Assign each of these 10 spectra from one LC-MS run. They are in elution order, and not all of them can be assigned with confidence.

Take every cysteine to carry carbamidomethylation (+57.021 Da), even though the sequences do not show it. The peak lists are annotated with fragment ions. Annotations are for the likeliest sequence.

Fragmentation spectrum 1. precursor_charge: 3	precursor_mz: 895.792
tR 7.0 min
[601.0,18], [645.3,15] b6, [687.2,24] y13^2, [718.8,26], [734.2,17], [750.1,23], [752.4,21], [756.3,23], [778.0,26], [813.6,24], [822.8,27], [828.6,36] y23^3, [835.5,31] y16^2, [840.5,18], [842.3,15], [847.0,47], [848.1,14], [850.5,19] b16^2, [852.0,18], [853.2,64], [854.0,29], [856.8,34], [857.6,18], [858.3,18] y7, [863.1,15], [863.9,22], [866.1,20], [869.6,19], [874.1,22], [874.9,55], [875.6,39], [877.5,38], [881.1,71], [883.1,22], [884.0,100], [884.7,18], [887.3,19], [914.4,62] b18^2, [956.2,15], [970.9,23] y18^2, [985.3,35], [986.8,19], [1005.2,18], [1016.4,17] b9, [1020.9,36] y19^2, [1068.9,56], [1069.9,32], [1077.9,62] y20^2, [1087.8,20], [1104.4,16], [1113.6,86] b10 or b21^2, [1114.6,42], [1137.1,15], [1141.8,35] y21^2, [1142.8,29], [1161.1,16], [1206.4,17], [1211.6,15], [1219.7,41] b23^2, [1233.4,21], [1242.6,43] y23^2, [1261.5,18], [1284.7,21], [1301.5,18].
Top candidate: TTAEKNTNRPAQATSQAGQNRPN[Deamidated]TK [30%]; alternatively TTAEKNTNRPAQ[Deamidated]ATSQAGQNRPNTK [25%]; alternatively TTAEKNTNRPAQATSQ[Deamidated]AGQNRPNTK [15%]; alternatively TTAEKNTNRPAQATSQAGQNRPNTK at M+1 [5%]; alternatively none of these [25%]

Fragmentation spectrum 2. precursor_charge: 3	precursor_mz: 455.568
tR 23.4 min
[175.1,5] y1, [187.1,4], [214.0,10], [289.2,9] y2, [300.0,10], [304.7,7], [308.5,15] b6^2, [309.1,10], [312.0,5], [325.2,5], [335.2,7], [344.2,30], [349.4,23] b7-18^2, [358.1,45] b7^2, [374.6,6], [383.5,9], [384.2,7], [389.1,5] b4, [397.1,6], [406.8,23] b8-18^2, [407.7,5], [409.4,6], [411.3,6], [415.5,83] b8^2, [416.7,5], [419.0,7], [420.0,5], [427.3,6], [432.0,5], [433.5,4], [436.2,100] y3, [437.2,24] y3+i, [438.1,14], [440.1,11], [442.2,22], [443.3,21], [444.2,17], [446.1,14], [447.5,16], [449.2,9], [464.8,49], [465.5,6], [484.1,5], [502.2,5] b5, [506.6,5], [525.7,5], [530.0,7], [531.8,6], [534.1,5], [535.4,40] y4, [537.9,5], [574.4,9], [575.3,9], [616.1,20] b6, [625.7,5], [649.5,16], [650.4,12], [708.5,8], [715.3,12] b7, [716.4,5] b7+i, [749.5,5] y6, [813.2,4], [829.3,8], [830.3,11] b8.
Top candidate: GGHHLNVN[Deamidated]VFNR [80%]; alternatively GGHHLNVNVFNR at M+1 [10%]
Deamidation and a 13C precursor both add about 1 Da.

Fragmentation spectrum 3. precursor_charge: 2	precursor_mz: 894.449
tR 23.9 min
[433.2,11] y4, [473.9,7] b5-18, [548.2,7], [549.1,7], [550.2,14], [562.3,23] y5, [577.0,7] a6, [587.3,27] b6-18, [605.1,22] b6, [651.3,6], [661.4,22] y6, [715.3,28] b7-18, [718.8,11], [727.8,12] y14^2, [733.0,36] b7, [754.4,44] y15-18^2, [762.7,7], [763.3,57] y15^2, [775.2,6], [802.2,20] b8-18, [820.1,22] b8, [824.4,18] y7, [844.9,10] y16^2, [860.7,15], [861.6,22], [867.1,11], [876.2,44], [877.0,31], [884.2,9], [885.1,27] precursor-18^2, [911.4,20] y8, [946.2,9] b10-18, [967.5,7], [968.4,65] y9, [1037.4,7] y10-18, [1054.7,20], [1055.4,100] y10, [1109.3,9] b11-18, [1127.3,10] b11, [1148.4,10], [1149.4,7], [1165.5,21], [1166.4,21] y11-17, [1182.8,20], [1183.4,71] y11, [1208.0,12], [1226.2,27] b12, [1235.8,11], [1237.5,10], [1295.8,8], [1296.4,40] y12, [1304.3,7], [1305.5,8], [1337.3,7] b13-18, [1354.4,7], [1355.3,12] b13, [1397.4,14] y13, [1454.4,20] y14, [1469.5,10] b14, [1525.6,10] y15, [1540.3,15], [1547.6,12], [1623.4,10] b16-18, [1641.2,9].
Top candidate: VYAGTLQSGSYVQ[Deamidated]NATK [75%]; alternatively VYAGTLQSGSYVQN[Deamidated]ATK [25%]
Positional isomers that this scan does not fully resolve.

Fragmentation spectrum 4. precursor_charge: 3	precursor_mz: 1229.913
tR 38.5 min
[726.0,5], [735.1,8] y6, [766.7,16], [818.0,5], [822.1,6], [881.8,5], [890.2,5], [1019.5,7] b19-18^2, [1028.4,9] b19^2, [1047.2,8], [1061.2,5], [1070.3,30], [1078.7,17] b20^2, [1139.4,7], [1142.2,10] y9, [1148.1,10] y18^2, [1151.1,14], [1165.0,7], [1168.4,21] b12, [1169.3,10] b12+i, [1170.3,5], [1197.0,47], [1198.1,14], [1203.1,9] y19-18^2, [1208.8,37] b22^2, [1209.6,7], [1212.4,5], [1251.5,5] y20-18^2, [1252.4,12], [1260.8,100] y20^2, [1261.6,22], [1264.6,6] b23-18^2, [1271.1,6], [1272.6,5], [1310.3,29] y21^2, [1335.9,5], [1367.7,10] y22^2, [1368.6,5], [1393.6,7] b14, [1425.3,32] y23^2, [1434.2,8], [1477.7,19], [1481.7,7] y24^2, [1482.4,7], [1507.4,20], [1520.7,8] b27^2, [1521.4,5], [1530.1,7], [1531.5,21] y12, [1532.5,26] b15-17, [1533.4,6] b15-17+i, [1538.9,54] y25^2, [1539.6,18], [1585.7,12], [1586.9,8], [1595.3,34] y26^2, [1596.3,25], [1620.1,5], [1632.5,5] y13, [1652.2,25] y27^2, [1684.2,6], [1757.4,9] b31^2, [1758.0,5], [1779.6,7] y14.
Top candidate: AGSGLLLNLDDVPQRETEM[Oxidation]TPYEMM[Dioxidation]LSESQER [45%]; alternatively AGSGLLLNLDDVPQRETEM[Oxidation]TPYEM[Dioxidation]MLSESQER [45%]
Positional isomers that this scan does not fully resolve.

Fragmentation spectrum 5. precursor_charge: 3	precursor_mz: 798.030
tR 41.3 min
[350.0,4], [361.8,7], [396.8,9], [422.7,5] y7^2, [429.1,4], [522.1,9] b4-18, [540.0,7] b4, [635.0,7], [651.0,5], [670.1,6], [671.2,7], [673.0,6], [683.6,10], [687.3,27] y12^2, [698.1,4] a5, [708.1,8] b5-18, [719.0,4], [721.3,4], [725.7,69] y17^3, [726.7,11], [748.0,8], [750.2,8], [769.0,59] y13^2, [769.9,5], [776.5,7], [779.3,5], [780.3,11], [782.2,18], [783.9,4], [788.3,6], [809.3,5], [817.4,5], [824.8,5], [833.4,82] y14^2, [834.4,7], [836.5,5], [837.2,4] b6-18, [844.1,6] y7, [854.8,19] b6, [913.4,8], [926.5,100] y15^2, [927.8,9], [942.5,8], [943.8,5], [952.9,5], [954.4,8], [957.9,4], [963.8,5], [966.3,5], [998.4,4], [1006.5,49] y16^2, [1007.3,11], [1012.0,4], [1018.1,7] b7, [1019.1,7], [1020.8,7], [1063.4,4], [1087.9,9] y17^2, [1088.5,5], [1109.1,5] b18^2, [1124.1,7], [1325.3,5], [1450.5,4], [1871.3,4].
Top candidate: DTYCWEYPDFAVPEEVSKR at M+1 [99%]
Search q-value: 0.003

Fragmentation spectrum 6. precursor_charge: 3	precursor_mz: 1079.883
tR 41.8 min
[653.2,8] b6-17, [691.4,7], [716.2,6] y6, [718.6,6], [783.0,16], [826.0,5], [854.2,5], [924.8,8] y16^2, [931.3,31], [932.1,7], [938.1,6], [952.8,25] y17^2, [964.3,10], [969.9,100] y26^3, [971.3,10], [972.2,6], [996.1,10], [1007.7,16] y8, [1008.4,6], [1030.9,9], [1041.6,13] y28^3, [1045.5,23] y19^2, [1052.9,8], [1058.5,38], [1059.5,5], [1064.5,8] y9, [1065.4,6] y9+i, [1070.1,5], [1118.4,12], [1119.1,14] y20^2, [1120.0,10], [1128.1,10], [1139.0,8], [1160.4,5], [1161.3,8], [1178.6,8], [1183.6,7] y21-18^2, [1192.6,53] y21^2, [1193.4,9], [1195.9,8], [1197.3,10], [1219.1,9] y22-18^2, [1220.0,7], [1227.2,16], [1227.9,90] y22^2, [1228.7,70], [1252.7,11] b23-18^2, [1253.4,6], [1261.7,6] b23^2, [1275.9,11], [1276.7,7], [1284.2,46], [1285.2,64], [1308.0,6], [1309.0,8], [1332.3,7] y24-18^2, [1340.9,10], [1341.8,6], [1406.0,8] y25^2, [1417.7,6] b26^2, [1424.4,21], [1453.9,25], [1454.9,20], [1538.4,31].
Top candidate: DTNPELLAM[Oxidation]FNAGLANLKEN[Deamidated]GKYQAIQEK [40%]; alternatively DTNPELLAM[Oxidation]FNAGLAN[Deamidated]LKENGKYQAIQEK [40%]; alternatively DTNPELLAM[Oxidation]FN[Deamidated]AGLANLKENGKYQAIQEK [10%]
Positional isomers that this scan does not fully resolve.

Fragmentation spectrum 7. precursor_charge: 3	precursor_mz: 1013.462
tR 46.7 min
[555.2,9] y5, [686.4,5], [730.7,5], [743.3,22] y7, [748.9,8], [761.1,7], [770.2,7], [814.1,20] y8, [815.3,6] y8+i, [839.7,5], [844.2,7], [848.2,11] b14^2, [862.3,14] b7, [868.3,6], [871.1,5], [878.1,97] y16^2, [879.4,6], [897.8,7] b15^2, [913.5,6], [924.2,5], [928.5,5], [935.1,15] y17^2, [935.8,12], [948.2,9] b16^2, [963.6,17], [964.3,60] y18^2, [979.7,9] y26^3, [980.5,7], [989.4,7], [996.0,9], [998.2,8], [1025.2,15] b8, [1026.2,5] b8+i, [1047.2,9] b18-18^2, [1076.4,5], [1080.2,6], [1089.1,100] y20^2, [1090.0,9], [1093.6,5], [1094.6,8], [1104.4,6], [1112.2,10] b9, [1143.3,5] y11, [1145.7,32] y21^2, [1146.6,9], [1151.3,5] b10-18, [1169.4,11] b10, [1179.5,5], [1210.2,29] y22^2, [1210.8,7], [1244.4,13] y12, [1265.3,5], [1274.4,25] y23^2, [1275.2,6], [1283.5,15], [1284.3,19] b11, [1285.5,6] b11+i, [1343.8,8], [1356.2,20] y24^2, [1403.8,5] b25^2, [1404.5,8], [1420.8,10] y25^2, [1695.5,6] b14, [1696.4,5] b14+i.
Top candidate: TPEYQ[Deamidated]ELYSGDPQWVTESIAGMAHDGR [95%]
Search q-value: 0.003

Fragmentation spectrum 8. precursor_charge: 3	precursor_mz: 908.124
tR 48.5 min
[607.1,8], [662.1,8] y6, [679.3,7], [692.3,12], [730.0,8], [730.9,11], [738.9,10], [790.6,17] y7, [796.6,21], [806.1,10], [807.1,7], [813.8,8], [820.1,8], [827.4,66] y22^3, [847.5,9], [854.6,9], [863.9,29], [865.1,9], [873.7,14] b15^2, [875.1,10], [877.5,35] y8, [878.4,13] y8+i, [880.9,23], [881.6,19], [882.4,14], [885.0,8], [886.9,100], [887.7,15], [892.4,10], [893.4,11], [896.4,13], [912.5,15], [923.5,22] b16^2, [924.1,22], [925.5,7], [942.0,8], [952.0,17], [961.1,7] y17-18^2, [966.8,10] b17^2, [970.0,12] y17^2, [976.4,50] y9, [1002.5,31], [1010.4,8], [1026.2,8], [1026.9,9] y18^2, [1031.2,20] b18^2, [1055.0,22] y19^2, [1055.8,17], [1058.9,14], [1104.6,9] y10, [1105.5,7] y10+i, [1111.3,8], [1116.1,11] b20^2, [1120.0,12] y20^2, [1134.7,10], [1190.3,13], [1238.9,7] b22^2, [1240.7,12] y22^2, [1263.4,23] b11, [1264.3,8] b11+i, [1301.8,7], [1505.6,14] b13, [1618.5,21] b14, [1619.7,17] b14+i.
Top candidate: IENQEGLDNIDEILKVSQGLM[Oxidation]VAR and a sodium ion in place of a proton (+21.982 Da), position not fixed by the fragments [90%]

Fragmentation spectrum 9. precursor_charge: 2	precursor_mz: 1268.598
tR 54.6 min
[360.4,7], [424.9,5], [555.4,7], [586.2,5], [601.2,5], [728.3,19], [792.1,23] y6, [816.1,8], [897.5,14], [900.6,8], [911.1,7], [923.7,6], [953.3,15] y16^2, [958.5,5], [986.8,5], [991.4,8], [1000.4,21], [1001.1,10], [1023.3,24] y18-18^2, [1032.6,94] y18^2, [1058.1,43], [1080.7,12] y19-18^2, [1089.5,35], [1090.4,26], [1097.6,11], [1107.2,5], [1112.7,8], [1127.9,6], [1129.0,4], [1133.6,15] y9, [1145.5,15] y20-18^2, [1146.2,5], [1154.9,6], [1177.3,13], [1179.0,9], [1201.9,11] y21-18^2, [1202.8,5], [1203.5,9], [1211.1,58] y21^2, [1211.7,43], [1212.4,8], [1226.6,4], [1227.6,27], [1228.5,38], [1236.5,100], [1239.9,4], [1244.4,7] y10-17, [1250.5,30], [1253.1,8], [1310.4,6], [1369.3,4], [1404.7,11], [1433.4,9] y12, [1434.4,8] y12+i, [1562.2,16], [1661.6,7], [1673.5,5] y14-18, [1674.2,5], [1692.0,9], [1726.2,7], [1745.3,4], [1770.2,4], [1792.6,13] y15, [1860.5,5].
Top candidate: DLEN[Deamidated]GTLTEETAQEIVDHFVM[Oxidation]K [75%]; alternatively none of these [25%]

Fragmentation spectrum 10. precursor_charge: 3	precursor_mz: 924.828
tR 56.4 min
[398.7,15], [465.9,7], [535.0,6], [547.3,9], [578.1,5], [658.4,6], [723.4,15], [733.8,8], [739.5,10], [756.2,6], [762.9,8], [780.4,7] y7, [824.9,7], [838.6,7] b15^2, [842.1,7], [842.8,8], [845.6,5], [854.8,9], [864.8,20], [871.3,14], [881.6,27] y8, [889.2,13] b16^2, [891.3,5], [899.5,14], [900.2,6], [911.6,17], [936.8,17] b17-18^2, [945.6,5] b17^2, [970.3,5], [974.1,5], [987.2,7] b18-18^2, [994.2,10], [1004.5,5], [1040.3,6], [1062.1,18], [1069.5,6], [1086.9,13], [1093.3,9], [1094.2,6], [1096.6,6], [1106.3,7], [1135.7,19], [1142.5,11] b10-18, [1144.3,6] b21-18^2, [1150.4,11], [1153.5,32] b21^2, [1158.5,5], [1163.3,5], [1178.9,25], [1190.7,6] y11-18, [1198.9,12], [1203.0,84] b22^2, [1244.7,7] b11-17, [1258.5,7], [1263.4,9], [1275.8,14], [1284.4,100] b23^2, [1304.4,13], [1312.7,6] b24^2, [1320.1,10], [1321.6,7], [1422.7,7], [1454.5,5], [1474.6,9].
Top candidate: AQPTYRNSEITTSILTITSNIVYGK at M+2 [60%]; alternatively AQPTYRN[Deamidated]SEITTSILTITSNIVYGK at M+1 [35%]
Deamidation and a 13C precursor both add about 1 Da.

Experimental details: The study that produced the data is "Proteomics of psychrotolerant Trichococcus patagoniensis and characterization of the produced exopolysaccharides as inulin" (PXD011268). The sample comes from Trichococcus patagoniensis. Digest: trypsin. Acquired on LTQ Orbitrap with CID. MS2 resolution: low (0.5 m/z tolerance).